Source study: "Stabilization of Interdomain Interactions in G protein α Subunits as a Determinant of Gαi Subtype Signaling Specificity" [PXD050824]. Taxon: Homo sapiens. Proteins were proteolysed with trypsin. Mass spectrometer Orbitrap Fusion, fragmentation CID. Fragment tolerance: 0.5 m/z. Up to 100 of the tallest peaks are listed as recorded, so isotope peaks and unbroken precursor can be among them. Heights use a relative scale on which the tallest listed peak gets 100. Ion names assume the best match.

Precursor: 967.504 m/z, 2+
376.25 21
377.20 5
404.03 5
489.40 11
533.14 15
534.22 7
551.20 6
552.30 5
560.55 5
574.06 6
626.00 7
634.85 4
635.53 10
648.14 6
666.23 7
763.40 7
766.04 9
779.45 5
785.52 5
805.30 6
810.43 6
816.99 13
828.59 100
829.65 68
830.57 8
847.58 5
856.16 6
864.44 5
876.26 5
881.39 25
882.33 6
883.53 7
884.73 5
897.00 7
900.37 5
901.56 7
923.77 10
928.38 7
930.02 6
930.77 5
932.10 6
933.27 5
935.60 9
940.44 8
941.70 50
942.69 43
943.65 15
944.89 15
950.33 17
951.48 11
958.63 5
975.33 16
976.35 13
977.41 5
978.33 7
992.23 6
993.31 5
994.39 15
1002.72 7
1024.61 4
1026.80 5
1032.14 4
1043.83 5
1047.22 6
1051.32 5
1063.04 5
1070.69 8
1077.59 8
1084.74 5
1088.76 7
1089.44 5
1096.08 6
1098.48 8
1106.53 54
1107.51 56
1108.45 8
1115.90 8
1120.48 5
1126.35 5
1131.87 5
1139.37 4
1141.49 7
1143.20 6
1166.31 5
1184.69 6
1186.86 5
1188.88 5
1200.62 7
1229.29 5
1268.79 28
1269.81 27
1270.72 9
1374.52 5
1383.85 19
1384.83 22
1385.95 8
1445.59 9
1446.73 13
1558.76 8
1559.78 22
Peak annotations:
489.40  y(2) +LK[TMT6plex]
828.59  y(5) +PEL
941.70  y(6) +L
1070.69  y(7) +E
1268.79  y(9) +PT
1383.85  y(10) +D
766.04  y(11)^2 +F
551.20  b(4)
666.23  b(5) +D
763.40  b(6) +P
864.44  b(7) +T
1106.53  b(9) +EL
1445.59  b(12) +PEL
1558.76  b(13) +L
533.14  b(4)-H2O
975.33  b(8)-H2O
376.25  y(1) or a(3)
829.65  y(5) iso1
1269.81  y(9) iso1
What it could be: {"[Acetyl]-METFDPTELPELLK[TMT6plex]": "very high"}
Modified residues: acetylation on the N-terminus and a TMT 6/10/11-plex tag on K14
Bond coverage: 9 of 13
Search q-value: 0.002
Protein: DNA primase small subunit (PRIM1, P49642)
Organism: Homo sapiens
Residues the ladder does not order: M1-T3, P10-L12